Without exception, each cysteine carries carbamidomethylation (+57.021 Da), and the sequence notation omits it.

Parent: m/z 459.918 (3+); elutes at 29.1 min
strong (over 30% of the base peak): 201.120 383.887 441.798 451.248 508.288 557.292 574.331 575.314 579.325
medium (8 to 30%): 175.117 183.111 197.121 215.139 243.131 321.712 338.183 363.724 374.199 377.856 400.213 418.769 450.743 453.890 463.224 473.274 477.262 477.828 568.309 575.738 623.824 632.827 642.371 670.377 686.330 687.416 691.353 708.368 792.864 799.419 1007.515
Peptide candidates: {"IEKGELEAGIYR": 0.99}
Elemental formula: C61H100N16O20
Intensity explained: 47%
Cleavages seen: 9 of 11
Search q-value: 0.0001
Protein match: Zinc finger (CCCH type) motif-containing protein (TGME49_226560, A0A125YK67)
Protein positions: 129-140
Species: Toxoplasma gondii
Measured neutral mass: 1376.732 Da
Annotation: 508.29 (y4+), 579.33 (y5+), 557.29 (b5+), 338.18 (y2+), 670.38 (b6+), 568.31 (y10++), 175.12 (y1+), 400.21 (b7++), 632.83 (y11++), 623.82 (y11-H2O++), 215.14 (a2+), 708.37 (y6+), 243.13 (b2+), 799.42 (b7+), 1007.52 (y9+)

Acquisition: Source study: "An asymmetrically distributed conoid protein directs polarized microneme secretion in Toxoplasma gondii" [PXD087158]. The sample material stems from Toxoplasma gondii ME49. The sample: extract: streptavidin enrichment of biotinylated proteins, in-gel tryptic digest. Proteins were cut into peptides with trypsin.